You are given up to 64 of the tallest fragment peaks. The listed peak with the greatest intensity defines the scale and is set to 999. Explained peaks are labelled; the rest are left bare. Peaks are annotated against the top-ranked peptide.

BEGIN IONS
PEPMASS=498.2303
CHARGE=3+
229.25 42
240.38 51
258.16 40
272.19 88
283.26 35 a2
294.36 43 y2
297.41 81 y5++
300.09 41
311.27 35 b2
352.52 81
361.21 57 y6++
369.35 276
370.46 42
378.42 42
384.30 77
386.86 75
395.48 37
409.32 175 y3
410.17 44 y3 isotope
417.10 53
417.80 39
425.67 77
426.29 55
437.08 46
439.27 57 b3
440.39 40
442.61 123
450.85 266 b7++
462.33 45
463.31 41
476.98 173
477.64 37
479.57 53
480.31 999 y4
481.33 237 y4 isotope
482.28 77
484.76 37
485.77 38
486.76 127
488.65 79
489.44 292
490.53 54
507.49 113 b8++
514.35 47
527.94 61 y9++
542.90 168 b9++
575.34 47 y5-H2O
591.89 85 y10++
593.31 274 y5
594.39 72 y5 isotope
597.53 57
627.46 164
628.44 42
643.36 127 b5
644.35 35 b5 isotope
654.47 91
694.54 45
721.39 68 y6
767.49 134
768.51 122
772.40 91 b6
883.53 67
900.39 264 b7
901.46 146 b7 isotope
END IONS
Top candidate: YFQGFEQLADM[Oxidation]K
ID confidence: 99%
PTMs: oxidation on M11 | Formula: C68H97N15O21S | Precursor mass error: -0.9 ppm | Explained intensity: 53% | Observed mass: 1491.669 Da | Order not shown by the fragments: Y1-F2, G4-F5, M11-K12

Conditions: Species in the dataset: Bathymodiolus thermophilus and Bathymodiolus azoricus. Protein cleavage by trypsin. MS2 resolution: low (0.5 m/z tolerance).